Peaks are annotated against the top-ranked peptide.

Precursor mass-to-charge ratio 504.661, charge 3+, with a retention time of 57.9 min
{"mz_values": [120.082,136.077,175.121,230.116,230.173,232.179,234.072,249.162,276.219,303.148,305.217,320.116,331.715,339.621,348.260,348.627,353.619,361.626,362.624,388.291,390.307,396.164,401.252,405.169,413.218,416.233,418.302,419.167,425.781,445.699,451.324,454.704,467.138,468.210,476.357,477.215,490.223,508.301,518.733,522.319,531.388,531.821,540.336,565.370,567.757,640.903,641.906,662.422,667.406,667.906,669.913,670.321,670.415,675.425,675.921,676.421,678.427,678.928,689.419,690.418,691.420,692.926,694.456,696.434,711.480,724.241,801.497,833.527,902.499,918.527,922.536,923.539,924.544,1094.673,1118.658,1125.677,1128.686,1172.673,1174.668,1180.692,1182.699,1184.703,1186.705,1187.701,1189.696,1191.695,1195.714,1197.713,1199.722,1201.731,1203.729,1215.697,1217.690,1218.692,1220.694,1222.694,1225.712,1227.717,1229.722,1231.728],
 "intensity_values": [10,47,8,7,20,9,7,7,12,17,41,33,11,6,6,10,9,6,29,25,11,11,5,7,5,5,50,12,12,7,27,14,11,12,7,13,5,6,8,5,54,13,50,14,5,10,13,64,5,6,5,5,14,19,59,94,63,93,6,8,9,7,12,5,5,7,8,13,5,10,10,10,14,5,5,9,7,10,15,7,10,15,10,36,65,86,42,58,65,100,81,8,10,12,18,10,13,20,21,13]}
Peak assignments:
  451.324 y1 +K(+304.21)
  565.370 y2 +N
  662.422 y3 +P
  331.715 y3²⁺
  1094.673 y6 +LYR
  418.302 b1 +(+304.21)-L
  531.388 b2 +L
  694.456 b3 +Y
  425.781 b4²⁺ +R
  801.497 y4-NH3
  401.252 y4-NH3²⁺
  833.527 b4-NH3
  390.307 a1
  136.077 Imm-Y
  305.217 cleaved tag
Likeliest peptide: (+304.21)-LLYRPNK(+304.21) (0.99)
Molecular formula: C58[13C]14H120N14[15N]4O16
Monoisotopic mass: 1510.9481 Da
Matched intensity: 18%
Backbone bonds with an ion: 6 of 6
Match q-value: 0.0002

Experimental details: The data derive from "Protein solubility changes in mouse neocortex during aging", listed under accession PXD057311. This sample is of Mus musculus origin. Sample conditions: run type: fraction series; material: neocortex; fraction: basic pH fraction 42. Cleaved with trypsin. Acquisition details: instrument Orbitrap Exploris 480, fragmentation HCD.